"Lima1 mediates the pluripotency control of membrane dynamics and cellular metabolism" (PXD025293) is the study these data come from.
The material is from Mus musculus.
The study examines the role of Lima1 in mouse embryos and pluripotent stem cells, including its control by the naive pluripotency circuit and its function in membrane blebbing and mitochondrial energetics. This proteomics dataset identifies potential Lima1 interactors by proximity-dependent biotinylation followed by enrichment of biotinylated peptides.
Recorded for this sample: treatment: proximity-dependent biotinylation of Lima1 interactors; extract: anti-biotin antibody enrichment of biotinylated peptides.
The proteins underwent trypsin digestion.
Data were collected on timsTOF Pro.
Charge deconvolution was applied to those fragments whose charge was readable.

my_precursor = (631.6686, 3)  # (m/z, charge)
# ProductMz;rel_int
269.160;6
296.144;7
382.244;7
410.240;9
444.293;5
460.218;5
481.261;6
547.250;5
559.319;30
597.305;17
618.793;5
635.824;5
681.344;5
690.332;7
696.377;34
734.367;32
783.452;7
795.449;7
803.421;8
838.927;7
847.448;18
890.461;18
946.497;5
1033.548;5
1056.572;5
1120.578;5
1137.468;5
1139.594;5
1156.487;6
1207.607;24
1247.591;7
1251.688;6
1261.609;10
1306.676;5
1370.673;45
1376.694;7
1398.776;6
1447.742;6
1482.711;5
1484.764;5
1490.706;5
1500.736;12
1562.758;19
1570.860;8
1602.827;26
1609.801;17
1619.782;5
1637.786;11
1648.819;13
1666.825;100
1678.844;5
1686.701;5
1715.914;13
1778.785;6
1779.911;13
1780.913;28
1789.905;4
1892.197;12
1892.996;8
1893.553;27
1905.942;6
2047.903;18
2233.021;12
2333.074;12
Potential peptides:
#1 ILGS[-18.0106]GIYSSSVLHGM[+15.9949]VFK: 85%
Mods: dehydration on S4 and oxidation on M15
Calculated mass: 1891.9866 Da
Error: -1.4 ppm
Species: Mus musculus
Neutral mass: 1891.984 Da
Residues whose order the peaks leave open: S4-G5, S10-V11, G14-M15, V16-K18
Peaks accounted for:
382.24	a5
410.24	b5
597.31	y5
734.37	y6
783.45	y7-CH4SO
847.45	y7
890.46	y17++
1033.55	y9
1120.58	y10
1207.61	y11
1306.68	y12-CH4SO
1370.67	y12
1500.74	b15
1602.83	y16-CH4SO
1609.80	y15
1648.82	y16-H2O
1666.83	y16
1715.91	y17-CH4SO
1779.91	y17
1893.00	parent